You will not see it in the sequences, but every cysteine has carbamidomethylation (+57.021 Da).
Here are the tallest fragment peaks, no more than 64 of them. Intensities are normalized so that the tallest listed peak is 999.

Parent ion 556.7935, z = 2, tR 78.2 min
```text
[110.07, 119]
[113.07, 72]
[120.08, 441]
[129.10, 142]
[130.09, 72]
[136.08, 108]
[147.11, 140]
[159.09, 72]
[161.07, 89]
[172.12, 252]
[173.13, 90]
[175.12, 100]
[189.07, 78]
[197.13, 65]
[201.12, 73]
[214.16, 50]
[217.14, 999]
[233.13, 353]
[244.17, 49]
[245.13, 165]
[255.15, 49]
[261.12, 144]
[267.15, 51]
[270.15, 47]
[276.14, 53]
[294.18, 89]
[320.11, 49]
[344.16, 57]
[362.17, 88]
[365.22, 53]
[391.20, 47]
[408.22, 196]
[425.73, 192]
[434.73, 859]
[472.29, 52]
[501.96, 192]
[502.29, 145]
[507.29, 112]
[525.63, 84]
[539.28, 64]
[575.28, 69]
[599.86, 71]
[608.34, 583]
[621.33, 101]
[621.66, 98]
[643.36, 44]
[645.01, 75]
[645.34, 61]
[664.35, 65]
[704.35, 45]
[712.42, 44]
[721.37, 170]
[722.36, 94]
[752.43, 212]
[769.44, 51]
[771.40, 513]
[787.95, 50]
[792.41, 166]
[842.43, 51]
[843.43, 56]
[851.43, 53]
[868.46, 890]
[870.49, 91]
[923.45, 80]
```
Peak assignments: [(217.14, "a2"), (868.46, "y7"), (434.73, "y7^2+"), (608.34, "y5"), (771.40, "y6"), (120.08, "immonium F"), (233.13, "PY-CO internal"), (408.22, "y3"), (425.73, "y7-H2O^2+"), (245.13, "b2"), (261.12, "PY internal"), (129.10, "y1-H2O"), (147.11, "y1"), (507.29, "y4"), (136.08, "immonium Y"), (173.13, "TV-CO internal"), (294.18, "y2"), (362.17, "PYT internal"), (201.12, "TV internal"), (130.09, "y1-NH3"), (575.28, "PYTVN internal"), (344.16, "PYT-H2O internal"), (851.43, "y7-NH3"), (391.20, "y3-NH3")]
Peptide call: MLPYTVNFK [99%]
Elemental formula: C53H81N11O13S
Theoretical neutral mass: 1111.5736 Da
Precursor mass error: -1.0 ppm
Intensity explained: 66%
Bond coverage: 7 of 8
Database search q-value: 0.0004
Measured neutral mass: 1111.572 Da
Stretches of unproven order: M1-L2

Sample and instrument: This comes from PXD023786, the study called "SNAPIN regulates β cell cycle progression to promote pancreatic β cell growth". The sample was sourced from Mus musculus. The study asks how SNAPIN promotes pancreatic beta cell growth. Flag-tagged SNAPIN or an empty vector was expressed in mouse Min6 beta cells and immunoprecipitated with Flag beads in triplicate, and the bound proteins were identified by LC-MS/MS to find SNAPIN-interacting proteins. Conditions of this sample: strain: Min6; material: pancreatic beta cell line cells; treatment: anti-Flag pull-down; extract: Flag immunoprecipitation eluate. Proteins were digested with trypsin. Which instrument and fragmentation? Orbitrap Fusion Lumos and HCD.